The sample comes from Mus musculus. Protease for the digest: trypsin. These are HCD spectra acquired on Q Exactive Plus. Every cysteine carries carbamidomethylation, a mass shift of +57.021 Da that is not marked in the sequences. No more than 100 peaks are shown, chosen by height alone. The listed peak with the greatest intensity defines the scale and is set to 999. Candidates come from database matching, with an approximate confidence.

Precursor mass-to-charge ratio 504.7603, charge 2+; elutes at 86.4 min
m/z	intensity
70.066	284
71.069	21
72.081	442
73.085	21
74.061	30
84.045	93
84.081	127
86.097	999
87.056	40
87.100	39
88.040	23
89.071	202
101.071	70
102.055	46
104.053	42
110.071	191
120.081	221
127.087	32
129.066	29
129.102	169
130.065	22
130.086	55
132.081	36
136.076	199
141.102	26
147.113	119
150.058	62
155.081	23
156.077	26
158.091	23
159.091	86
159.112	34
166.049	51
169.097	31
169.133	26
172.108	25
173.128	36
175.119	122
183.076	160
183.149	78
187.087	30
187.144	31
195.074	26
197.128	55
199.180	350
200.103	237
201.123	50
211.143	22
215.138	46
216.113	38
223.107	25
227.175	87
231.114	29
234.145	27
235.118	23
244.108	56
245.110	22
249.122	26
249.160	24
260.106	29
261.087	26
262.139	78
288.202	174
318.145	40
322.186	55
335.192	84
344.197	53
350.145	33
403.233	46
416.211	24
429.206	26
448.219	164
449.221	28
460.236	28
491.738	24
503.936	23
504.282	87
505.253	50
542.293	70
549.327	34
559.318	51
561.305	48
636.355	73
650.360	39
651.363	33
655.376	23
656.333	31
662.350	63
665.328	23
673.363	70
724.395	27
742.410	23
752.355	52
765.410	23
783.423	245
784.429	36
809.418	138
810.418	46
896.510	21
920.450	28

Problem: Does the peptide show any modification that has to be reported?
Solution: No.

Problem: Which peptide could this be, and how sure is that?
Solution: AQFTIWDK, probability 99%

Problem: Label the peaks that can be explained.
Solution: 74.061 imm. T, 84.045 imm. Q-NH3, 84.081 imm. K-NH3, 86.097 imm. L/I, 87.100 imm. L/I 13C, 88.040 imm. D, 101.071 imm. Q, 120.081 imm. F, 129.102 y1-H2O, 130.086 y1-NH3, 147.113 y1, 159.091 imm. W, 172.108 a2, 183.076 b2-NH3, 200.103 b2, 262.139 y2, 448.219 b4, 449.221 b4 13C, 460.236 y7-H2O++, 561.305 b5, 662.350 y5, 809.418 y6, 810.418 y6 13C, 920.450 y7-NH3
Looks chimeric with: LIFSTITSK/2 at m/z 505.30, with 227.175 b2, 234.145 y2, 335.192 y3, 549.327 y5, 636.355 y6, 783.423 y7, 896.510 y8